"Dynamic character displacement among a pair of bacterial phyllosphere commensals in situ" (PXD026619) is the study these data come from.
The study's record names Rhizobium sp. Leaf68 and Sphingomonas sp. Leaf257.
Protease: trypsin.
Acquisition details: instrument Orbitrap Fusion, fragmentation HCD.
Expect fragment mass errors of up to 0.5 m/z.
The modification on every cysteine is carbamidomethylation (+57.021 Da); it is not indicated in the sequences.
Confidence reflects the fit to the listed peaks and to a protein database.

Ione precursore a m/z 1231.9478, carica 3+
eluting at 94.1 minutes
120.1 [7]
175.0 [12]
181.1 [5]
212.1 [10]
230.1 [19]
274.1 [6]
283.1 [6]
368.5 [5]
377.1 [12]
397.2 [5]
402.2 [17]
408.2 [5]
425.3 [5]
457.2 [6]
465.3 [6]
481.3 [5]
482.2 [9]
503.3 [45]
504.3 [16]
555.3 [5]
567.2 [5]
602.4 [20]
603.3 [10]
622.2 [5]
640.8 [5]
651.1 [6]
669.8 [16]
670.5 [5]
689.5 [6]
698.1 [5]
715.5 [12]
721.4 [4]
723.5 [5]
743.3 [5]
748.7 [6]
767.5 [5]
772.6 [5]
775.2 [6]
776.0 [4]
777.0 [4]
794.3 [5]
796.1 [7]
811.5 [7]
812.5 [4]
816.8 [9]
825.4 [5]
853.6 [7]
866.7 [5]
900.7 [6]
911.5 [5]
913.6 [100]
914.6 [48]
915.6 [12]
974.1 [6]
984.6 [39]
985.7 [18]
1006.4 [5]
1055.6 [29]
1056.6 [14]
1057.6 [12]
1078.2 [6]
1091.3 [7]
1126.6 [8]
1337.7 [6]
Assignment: NN[+0.9840]FFGSAPLRNDTNVFTSTGGTGPNAAAPTLVTGAVR
Conf.: tentative, 55%
Runners-up: N[+0.9840]NFFGSAPLRNDTNVFTSTGGTGPNAAAPTLVTGAVR [tentative, 45%]
The fragments leave the site open.
Marked peaks (first sequence): 175.0 is y1 | 274.1 is y2 | 402.2 is y4 | 503.3 is y5 | 602.4 is y6 | 715.5 is y7 | 913.6 is y9 | 984.6 is y10 | 1055.6 is y11 | 1126.6 is y12 | 1337.7 is y14 | 669.8 is y14^2+ | 777.0 is y17^2+ | 230.1 is b2 | 377.1 is b3 | 212.1 is b2-H2O | 721.4 is b7-H2O | 120.1 is immonium F | 504.3 is y5 isotope | 603.3 is y6 isotope | 914.6 is y9 isotope | 985.7 is y10 isotope | 1056.6 is y11 isotope